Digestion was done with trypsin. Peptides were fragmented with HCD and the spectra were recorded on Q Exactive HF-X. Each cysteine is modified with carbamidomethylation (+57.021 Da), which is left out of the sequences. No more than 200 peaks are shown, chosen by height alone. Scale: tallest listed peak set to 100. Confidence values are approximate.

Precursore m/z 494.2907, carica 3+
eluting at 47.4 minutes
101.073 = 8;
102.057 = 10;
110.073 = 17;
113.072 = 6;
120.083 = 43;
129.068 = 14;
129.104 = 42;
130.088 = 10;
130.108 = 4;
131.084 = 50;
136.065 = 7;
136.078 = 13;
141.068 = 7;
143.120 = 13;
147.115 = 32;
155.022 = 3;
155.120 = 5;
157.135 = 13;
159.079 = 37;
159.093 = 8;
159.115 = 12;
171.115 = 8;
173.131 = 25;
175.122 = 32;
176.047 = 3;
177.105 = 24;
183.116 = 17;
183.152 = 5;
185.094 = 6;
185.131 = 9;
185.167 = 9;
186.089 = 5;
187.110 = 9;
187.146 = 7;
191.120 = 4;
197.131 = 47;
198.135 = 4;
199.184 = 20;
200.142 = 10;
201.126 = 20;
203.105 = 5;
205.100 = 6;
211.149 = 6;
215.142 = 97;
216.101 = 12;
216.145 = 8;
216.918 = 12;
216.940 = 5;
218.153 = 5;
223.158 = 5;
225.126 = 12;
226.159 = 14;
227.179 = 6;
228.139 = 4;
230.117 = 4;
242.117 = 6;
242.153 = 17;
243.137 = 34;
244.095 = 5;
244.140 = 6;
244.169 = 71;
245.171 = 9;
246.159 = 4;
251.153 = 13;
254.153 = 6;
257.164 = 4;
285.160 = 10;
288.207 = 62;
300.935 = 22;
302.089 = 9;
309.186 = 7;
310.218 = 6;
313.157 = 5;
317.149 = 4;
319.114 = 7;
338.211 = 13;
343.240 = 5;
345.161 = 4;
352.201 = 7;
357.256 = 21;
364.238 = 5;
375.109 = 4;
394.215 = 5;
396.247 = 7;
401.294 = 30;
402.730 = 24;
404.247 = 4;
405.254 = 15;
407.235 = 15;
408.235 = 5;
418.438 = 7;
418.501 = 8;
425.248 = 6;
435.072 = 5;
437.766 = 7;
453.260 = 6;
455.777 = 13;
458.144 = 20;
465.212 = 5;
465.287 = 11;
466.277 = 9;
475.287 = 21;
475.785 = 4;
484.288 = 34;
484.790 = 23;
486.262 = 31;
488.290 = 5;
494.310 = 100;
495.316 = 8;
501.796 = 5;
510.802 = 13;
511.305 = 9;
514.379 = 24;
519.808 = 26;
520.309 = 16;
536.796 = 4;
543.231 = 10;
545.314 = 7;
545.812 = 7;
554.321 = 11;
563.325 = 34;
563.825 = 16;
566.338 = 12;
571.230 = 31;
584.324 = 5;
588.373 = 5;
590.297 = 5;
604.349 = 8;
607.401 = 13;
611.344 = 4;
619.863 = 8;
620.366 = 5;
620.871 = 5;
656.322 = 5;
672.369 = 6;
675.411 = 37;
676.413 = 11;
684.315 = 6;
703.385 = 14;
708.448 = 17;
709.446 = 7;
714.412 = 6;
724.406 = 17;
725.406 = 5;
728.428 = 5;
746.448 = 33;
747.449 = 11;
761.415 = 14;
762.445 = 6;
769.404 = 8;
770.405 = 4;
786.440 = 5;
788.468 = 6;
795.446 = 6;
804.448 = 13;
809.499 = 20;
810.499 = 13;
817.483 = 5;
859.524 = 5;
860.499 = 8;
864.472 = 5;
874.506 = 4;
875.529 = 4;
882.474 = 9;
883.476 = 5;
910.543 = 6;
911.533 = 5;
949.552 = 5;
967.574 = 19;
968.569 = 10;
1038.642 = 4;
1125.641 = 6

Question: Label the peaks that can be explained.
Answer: y1 (147.115) | y2 (244.169) | y3 (357.256) | y5 (607.401) | y6 (708.448) | y7 (809.499) | y7²⁺ (405.254) | y8 (910.543) | y8²⁺ (455.777) | y9 (967.574) | y9²⁺ (484.288) | y10²⁺ (519.808) | y11 (1125.641) | y11²⁺ (563.325) | y12²⁺ (619.863) | b2 (243.137) | b7 (672.369) | y1-H2O (129.104) | y1-NH3 (130.088) | y2-H2O (226.159) | y7-H2O²⁺ (396.247) | y9-H2O (949.552) | y9-H2O²⁺ (475.287) | y10-H2O²⁺ (510.802) | y11-H2O²⁺ (554.321) | b2-H2O (225.126) | b3-H2O (338.211) | b4-H2O (425.248) | a1 (102.057) | a2 (215.142) | prec-H2O³⁺ (488.290) | int SAG (216.101) | int AGT (230.117) | int SAGT (317.149) | int TIH (352.201) | int IHL (364.238) | int TIHL (465.287) | imm(H) (110.073) | y1-H2O iso1 (130.108) | a2 iso1 (216.145) | b2 iso1 (244.140) | y2 iso1 (245.171) | y9-H2O²⁺ iso1 (475.785) | y9²⁺ iso1 (484.790) | y10-H2O²⁺ iso1 (511.305) | y10²⁺ iso1 (520.309) | y11²⁺ iso1 (563.825) | y12²⁺ iso1 (620.366) | y12²⁺ iso2 (620.871) | y6 iso1 (709.446) | y7 iso1 (810.499) | y9 iso1 (968.569)

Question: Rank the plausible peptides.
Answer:
1. ELLSAGTTTIHLPK: confident

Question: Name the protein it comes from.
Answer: Ethanolamine utilization protein (BTBSAS_20036, A0A2X0QHU8, Brochothrix thermosphacta), residues 169 to 182; the same sequence is also encoded elsewhere (other genes: 1).

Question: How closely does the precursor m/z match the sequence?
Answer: The theoretical m/z is 494.2838, which gives an error of +13.9 ppm.

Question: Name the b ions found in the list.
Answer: b2 and b7.